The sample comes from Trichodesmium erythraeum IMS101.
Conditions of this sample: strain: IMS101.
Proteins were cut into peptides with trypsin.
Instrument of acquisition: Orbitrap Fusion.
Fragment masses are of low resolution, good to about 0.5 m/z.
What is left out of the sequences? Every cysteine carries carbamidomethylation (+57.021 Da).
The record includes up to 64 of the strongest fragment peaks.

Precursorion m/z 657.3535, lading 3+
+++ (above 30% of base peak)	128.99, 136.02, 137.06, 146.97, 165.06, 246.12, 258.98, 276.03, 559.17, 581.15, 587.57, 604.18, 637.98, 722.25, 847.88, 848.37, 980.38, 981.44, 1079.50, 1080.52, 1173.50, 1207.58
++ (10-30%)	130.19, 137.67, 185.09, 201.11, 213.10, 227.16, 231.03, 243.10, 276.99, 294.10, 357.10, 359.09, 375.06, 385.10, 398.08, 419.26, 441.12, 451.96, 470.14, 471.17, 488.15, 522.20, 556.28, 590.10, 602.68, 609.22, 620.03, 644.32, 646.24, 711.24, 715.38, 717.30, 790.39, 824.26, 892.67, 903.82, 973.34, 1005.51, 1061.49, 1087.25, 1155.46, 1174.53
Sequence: FQSGETLKVEELSYIVK (very strong, 99%)
PTMs: none | Mass error: -1.1 ppm | Backbone bonds with an ion: 12 of 16 | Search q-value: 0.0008 | Protein match: Uncharacterized protein (Tery_3829, Q10Y02) | Residues: 42-58 | Order not shown by the fragments: F1-Q2, S3-E5
Labelled peaks: y1-H2O 128.99, y1 146.97, y8 980.38, y9 1079.50, b2 276.03, y15++ 848.37, b2-NH3 258.98, y10++ 604.18, y2 246.12, y8 M+1 981.44, y10 1207.58, Imm-Y 136.02, y6 722.25, y5 609.22, y9-H2O 1061.49, y12++ 711.24, y3 359.09, y11+++ 441.12, y4 522.20